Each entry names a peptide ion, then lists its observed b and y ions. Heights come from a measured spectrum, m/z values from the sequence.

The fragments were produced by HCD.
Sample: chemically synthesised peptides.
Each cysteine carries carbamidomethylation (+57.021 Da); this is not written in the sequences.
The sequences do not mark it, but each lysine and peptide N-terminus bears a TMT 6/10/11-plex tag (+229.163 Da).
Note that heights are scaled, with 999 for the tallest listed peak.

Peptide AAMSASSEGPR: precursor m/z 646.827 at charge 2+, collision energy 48
175.119 689 "y1"; 272.172 210 "y2";
301.207 739 "b1"; 329.193 999 "y3";
372.244 609 "b2"; 458.236 70 "y4";
503.285 460 "b3"; 545.268 100 "y5";
590.317 500 "b4"; 632.300 70 "y6";
661.354 330 "b5"; 703.337 60 "y7";
748.386 330 "b6"; 790.369 90 "y8";
835.418 110 "b7"; 921.409 90 "y9";
992.447 80 "y10"

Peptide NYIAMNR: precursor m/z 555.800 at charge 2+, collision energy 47
175.119 819 "y1"; 289.162 100 "y2";
344.213 799 "b1"; 420.202 80 "y3";
491.239 180 "y4"; 507.276 999 "b2";
604.324 90 "y5"; 620.361 460 "b3";
691.398 300 "b4"; 767.387 60 "y6";
822.438 20 "b5"

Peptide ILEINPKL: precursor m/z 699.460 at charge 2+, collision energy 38
343.254 629 "b1"; 456.338 310 "b2";
489.360 50 "y2"; 585.381 689 "b3";
586.413 999 "y3"; 633.913 240 "b7(2+)";
698.465 320 "b4"; 700.456 500 "y4";
812.508 480 "b5"; 813.540 300 "y5";
909.561 20 "b6"; 942.582 190 "y6";
1055.666 300 "y7"

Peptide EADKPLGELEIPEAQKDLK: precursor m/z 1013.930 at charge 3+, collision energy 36
359.213 71 "b1"; 376.276 222 "y1";
430.250 30 "b2"; 451.771 30 "b4(2+)";
481.326 20 "y4(2+)"; 489.360 363 "y2";
545.277 414 "b3"; 545.355 40 "y5(2+)";
556.839 40 "b6(2+)"; 580.874 131 "y6(2+)";
585.350 50 "b7(2+)"; 604.387 71 "y3";
649.871 272 "b8(2+)"; 693.922 555 "y8(2+)";
706.414 212 "b9(2+)"; 750.464 141 "y9(2+)";
770.935 999 "b10(2+)"; 814.985 50 "y10(2+)";
827.477 313 "b11(2+)"; 871.527 50 "y11(2+)";
902.535 202 "b4"; 940.524 71 "b13(2+)";
961.645 61 "y4"; 964.559 50 "y13(2+)";
1069.627 81 "y15(2+)"; 1089.703 50 "y5";
1112.672 50 "b6"; 1160.740 81 "y6";
1169.693 71 "b7"; 1218.701 30 "b16(2+)";
1248.256 131 "y16(2+)"; 1276.215 151 "b17(2+)";
1289.783 30 "y7"; 1298.736 50 "b8";
1341.288 20 "y18(2+)"; 1386.836 545 "y8";
1411.820 40 "b9"; 1499.920 50 "y9";
1540.862 111 "b10"; 1653.946 91 "b11"

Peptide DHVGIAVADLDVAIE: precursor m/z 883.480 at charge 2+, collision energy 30
148.060 30 "y1"; 261.145 40 "y2";
345.197 10 "b1"; 461.271 130 "b7(2+)";
482.256 20 "b2"; 496.790 80 "b8(2+)";
554.303 340 "b9(2+)"; 581.324 40 "b3";
610.845 80 "b10(2+)"; 638.346 20 "b4";
659.361 40 "y6"; 668.359 999 "b11(2+)";
717.893 270 "b12(2+)"; 751.430 60 "b5";
753.412 170 "b13(2+)"; 809.954 30 "b14(2+)";
822.467 50 "b6"; 921.536 50 "b7";
992.573 20 "b8"; 1107.600 30 "b9";
1335.711 30 "b11"; 1434.779 20 "b12"